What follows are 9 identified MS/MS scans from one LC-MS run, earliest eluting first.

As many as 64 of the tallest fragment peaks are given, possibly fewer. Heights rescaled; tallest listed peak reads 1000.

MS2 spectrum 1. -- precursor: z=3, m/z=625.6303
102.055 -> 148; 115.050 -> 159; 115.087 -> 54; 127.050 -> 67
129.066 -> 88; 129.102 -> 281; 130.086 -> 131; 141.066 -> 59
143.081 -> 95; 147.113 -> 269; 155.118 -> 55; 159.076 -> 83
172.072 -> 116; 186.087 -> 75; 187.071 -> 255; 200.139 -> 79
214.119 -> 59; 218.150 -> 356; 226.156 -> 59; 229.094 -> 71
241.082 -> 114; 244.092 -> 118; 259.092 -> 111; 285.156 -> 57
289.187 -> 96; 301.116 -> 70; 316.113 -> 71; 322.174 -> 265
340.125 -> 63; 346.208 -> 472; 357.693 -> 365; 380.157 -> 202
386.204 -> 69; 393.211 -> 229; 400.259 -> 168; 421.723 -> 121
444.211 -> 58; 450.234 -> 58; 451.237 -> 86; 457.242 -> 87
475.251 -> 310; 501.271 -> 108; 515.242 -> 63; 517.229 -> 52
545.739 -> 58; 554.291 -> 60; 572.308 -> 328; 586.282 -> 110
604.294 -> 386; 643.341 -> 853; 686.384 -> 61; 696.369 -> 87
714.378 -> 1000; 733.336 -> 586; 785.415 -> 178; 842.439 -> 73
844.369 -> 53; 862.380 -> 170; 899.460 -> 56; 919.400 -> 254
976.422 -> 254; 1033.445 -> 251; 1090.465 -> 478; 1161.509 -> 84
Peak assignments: y1 +K 147.113; y2 +A 218.150; y7 899.460; y7++ 450.234; b2 +NA 186.087; b3 +D 301.116; b8 862.380; b9 +N 976.422; y1-H2O 129.102; y1-NH3 130.086; y2-H2O 200.139; b4-H2O 340.125; b8-H2O 844.369; imm E 102.055
Best hit: NADGVELYNEIEFYAK (confidence 0.90)
Elemental formula: C85H123N19O29
Calculated mass: 1873.8734 Da
Intensity explained: 18%
Bonds covered: 6 of 15
Precursor neutral mass: 1873.869 Da

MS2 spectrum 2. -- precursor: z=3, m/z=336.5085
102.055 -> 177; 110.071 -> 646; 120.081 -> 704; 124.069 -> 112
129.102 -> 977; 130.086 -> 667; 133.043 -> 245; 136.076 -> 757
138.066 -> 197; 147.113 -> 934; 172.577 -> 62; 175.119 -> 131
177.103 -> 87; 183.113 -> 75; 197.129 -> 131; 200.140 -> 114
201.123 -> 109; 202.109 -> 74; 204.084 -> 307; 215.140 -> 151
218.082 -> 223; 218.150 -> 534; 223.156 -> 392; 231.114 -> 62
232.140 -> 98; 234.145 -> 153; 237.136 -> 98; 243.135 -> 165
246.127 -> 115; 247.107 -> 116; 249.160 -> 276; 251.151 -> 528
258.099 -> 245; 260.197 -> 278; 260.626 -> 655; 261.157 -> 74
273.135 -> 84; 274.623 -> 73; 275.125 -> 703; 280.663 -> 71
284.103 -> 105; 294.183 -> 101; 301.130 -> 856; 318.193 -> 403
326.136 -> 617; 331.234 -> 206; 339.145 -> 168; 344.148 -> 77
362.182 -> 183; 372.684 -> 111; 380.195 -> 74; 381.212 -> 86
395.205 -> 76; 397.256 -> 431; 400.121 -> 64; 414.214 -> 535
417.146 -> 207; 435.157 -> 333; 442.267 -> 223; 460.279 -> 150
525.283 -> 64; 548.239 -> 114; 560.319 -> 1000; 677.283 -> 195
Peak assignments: y1 +K 147.113; y2 +A 218.150; y3 +L 331.234; y4 +E 460.279; b2 +HH 275.125; b2++ 138.066; b3 +C(+57.02) 435.157; b3++ 218.082; b4 +L 548.239; b4++ 274.623; b5 +E 677.283; b5++ 339.145; y1-H2O 129.102; y1-NH3 130.086; y2-H2O 200.140; y2-NH3 201.123; y4-H2O 442.267; b3-H2O 417.146; imm E 102.055; imm H 110.071; imm C(cam) 133.043
Best hit: HHC(+57.02)LELAK (confidence 0.99)
Elemental formula: C43H70N14O12S
Calculated mass: 1006.5018 Da
Intensity explained: 40%
Bonds covered: 6 of 7
Precursor neutral mass: 1006.504 Da

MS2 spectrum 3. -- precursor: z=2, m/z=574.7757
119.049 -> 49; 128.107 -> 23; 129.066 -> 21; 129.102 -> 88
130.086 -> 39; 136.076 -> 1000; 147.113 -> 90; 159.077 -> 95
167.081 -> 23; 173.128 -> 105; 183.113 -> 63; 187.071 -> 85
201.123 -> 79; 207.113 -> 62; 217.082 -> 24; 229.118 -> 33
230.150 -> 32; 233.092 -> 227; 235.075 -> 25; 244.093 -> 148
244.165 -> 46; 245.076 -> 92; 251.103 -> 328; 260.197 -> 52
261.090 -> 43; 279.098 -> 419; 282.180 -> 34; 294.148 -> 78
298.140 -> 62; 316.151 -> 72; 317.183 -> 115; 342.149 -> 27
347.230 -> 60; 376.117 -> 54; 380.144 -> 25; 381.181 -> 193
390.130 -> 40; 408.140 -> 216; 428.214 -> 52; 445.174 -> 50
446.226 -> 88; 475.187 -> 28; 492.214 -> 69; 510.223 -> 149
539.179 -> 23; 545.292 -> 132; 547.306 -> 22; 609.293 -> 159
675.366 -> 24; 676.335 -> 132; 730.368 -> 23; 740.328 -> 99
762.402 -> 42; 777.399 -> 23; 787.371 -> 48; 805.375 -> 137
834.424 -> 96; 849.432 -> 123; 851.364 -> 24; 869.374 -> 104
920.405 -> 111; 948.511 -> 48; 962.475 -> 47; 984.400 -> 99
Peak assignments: y1 +K 147.113; y2 +L 260.197; y3 +S 347.230; y5 +AE 547.306; y7 +TE 777.399; y8 +G 834.424; y10 +GA 962.475; b2 +DA 187.071; b3 +G 244.093; y1-H2O 129.102; y1-NH3 130.086; a2 159.077
Best hit: DAGAGTEAESLK (confidence 0.90)
Elemental formula: C46H77N13O21
Calculated mass: 1147.5357 Da
Intensity explained: 14%
Bonds covered: 8 of 11
Precursor neutral mass: 1147.537 Da
Likely interfering peptide: YDEMVESM(+15.99)K (2+, m/z 574.24): b2 279.098; y2 294.148; y3 381.181; b3 408.140; y4 510.223; b4 539.179; y5 609.293; y6 740.328; y7 869.374; y8 984.400

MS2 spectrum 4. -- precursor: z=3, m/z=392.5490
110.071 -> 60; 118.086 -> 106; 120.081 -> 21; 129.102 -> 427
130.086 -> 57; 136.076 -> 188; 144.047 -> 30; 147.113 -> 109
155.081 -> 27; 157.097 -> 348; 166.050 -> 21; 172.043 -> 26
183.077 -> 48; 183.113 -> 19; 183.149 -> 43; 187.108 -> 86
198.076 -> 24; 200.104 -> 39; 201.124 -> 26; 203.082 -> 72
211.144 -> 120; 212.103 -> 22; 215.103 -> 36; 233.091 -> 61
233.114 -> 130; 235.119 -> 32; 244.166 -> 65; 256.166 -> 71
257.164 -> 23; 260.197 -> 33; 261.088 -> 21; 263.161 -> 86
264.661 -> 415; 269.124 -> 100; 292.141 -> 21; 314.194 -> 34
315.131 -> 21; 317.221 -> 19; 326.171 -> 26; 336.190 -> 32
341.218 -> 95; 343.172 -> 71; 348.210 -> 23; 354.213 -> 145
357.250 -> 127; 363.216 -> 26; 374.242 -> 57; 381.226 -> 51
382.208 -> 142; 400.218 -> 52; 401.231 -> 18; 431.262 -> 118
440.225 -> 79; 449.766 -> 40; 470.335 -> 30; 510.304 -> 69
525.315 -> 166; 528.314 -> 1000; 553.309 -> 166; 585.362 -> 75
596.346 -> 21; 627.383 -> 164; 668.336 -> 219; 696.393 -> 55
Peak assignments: y1 +K 147.113; y3 +PH 381.226; y8++ 449.766; y1-H2O 129.102; y1-NH3 130.086; y3-H2O 363.216; b2-NH3 261.088; imm H 110.071; imm Y 136.076
Best hit: YNPGHLLPHK (confidence 0.90)
Elemental formula: C55H82N16O13
Calculated mass: 1174.6247 Da
Intensity explained: 16%
Bonds covered: 3 of 9
Precursor neutral mass: 1174.625 Da

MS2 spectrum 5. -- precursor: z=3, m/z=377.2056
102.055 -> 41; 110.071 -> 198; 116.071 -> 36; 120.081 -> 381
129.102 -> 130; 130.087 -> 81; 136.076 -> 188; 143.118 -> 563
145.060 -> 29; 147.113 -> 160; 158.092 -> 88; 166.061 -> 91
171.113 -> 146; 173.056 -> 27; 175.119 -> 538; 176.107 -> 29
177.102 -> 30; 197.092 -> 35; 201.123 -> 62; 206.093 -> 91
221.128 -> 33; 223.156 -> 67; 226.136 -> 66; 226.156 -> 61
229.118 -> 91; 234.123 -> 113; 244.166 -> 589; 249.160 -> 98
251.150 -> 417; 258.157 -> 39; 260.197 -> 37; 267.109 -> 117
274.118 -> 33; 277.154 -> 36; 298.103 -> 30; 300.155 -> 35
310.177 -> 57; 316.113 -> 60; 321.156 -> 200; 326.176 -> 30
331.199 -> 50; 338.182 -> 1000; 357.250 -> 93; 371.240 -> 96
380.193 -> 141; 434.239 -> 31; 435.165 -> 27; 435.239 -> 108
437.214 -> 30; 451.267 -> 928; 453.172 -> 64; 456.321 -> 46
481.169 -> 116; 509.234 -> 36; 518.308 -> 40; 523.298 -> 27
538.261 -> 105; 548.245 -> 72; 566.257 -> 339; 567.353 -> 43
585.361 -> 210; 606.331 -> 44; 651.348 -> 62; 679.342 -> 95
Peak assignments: y1 +R 175.119; y2 +Y 338.182; y3 +I 451.267; y3++ 226.136; b2 +LH 251.150; b3 +E 380.193; b4 +E 509.234; b5 +G 566.257; b6 +I 679.342; y1-NH3 158.092; y2-NH3 321.156; y3-NH3 434.239; b5-H2O 548.245; a2 223.156; a5 538.261; a6 651.348; internal GI-CO 143.118; internal GI 171.113; internal IY-CO 249.160; internal HE 267.109; internal IY 277.154; internal EEG-H2O 298.103; internal EGI 300.155; internal EEG 316.113; internal HEEG 453.172; imm E 102.055; imm H 110.071; imm Y 136.076
Best hit: LHEEGIIYR (confidence 0.99)
Elemental formula: C51H80N14O15
Calculated mass: 1128.5928 Da
Intensity explained: 64%
Bonds covered: 7 of 8
Precursor neutral mass: 1128.595 Da

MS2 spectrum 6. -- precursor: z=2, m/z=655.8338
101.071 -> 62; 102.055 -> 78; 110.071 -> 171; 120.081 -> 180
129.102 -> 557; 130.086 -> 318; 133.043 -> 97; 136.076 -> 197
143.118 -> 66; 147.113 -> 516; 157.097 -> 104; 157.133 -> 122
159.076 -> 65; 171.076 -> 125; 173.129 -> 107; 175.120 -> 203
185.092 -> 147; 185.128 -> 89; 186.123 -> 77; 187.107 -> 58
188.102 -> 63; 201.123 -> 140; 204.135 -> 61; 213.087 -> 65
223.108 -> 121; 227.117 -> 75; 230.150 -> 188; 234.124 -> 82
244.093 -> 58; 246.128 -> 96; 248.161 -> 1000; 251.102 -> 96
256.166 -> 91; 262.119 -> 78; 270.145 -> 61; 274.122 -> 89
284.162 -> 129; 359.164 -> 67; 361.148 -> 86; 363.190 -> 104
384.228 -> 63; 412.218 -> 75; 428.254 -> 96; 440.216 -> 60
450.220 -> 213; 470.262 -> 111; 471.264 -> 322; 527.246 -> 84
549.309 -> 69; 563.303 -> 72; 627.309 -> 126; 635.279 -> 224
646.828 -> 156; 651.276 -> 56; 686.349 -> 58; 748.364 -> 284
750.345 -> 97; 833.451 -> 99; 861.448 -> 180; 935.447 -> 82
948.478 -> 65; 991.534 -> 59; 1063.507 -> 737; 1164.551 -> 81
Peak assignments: y1 +K 147.113; y2 +T 248.161; y3 +D 363.190; y4 +S 450.220; y5 +I 563.303; b3 +SRD 359.164; b5 +FE 635.279; b6 +I 748.364; b7 +I 861.448; b8 +S 948.478; b9 +D 1063.507; b10 +T 1164.551; y1-H2O 129.102; y1-NH3 130.086; y2-H2O 230.150; b2-NH3 227.117; a7 833.451; precursor-H2O++ 646.828; internal IS-CO 173.129; internal IS 201.123; imm E 102.055; imm F 120.081
Best hit: SRDFEIISDTK (confidence 0.99)
Elemental formula: C56H91N15O21
Calculated mass: 1309.6514 Da
Intensity explained: 57%
Bonds covered: 7 of 10
Precursor neutral mass: 1309.653 Da

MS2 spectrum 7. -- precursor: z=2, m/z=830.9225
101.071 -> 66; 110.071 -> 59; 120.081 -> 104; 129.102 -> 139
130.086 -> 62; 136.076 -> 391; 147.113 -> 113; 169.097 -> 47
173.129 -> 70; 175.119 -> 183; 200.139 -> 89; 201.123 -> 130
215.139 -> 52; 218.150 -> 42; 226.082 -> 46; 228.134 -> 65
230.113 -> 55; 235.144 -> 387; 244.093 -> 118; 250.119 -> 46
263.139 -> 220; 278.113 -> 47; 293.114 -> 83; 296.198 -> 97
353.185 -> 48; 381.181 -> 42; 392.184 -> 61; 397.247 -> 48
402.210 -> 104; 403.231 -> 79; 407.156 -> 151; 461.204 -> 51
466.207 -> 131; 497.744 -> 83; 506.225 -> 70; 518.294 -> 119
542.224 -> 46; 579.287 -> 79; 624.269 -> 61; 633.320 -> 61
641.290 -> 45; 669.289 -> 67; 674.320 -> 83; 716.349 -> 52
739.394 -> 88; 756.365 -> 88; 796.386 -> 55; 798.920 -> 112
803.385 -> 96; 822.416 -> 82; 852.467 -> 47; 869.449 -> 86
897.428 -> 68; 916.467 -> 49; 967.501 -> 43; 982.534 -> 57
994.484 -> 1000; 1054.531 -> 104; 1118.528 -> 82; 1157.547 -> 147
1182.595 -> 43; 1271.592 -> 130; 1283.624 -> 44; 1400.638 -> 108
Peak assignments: y1 +R 175.119; y4 +GSM(+15.99) 466.207; y5 +I 579.287; y6 +H 716.349; y7 +S 803.385; y8 +I 916.467; y10 +SD 1118.528; y12++ +TQ 674.320; b2 +LS 201.123; y4-CH4SO 402.210; y8-CH4SO 852.467; y9-CH4SO 967.501; y10-CH4SO 1054.531; b3-H2O 296.198; b4-H2O 397.247; a2 173.129; precursor-CH4SO++ 798.920; imm Q 101.071; imm H 110.071
Best hit: LSLTQSDISHIGSM(+15.99)R (confidence 0.99)
Elemental formula: C68H117N21O25S
Calculated mass: 1659.8250 Da
Intensity explained: 24%
Bonds covered: 9 of 14
Precursor neutral mass: 1659.830 Da
Likely interfering peptide: VYENYPTYDLTER (2+, m/z 831.89): b2 263.139; b3 392.184; b4 506.225; y4 518.294; y5 633.320; b5 669.289; y6 796.386; y7 897.428; y8 994.484; y9 1157.547; y10 1271.592; y11 1400.638

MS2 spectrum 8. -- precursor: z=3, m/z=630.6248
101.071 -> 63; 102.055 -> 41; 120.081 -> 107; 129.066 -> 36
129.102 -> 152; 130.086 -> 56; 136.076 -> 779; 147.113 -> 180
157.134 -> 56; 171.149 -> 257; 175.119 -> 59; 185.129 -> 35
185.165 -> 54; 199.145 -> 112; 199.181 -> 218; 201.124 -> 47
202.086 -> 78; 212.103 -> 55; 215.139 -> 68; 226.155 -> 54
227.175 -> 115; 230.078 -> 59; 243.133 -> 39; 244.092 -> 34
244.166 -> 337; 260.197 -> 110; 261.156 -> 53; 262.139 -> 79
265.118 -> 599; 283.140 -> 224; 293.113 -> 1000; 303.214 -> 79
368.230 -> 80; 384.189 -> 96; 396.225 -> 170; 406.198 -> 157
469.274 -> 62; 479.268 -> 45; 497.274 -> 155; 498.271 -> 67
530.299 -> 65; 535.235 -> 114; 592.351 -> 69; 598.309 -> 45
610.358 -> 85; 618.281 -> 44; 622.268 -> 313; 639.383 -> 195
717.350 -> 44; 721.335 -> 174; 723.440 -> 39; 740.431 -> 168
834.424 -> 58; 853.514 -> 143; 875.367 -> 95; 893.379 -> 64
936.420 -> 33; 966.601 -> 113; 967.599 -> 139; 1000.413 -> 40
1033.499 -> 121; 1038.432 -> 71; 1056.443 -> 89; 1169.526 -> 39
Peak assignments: y1 +K 147.113; y2 +D 262.139; y5 +GSE 535.235; y6 +S 622.268; y7 +V 721.335; y8 +L 834.424; b8 893.379; b9 +Y 1056.443; b10 +L 1169.526; y1-H2O 129.102; y1-NH3 130.086; b8-H2O 875.367; b9-H2O 1038.432; imm E 102.055; imm F 120.081; imm Y 136.076
Best hit: ASFSHDFTYLVSGSEDK (confidence 0.90)
Elemental formula: C84H120N20O30
Calculated mass: 1888.8479 Da
Intensity explained: 29%
Bonds covered: 7 of 16
Precursor neutral mass: 1888.853 Da

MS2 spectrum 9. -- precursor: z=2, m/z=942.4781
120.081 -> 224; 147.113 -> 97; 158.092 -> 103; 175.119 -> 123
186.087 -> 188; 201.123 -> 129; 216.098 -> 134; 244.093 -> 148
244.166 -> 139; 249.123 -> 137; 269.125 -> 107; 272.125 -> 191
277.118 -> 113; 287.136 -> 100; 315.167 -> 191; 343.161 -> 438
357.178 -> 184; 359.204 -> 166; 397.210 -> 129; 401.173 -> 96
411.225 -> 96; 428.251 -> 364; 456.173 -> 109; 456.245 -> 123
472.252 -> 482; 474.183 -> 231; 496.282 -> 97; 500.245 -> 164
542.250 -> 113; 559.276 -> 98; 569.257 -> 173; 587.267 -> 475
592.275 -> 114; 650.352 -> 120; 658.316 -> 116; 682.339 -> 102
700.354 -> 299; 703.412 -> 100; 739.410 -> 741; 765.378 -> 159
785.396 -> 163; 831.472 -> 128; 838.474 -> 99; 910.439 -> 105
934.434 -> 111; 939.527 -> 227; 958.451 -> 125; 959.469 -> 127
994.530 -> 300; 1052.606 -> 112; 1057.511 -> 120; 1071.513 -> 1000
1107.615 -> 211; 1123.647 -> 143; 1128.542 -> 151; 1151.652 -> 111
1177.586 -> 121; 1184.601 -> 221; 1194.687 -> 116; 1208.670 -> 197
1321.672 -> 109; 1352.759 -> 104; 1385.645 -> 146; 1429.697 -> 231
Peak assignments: y1 +K 147.113; y5 592.275; y10 1071.513; y11 +I 1184.601; b5 474.183; b6 +L 587.267; b7 +I 700.354; b5-H2O 456.173; b6-H2O 569.257; b7-H2O 682.339; a6 559.276; internal DAVA 357.178
Best hit: SGEEALIIPPDAVAVDC(+57.02)K (confidence 0.90)
Elemental formula: C81H134N20O29S
Calculated mass: 1882.9346 Da
Intensity explained: 26%
Bonds covered: 6 of 17
Precursor neutral mass: 1882.942 Da

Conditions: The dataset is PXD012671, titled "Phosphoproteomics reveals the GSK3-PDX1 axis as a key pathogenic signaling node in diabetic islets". Organisms in this study: Homo sapiens and Mus musculus. Sample conditions: material: pancreatic islets. Cleavage enzyme: trypsin. The instrument was Q Exactive, and the fragmentation method was HCD.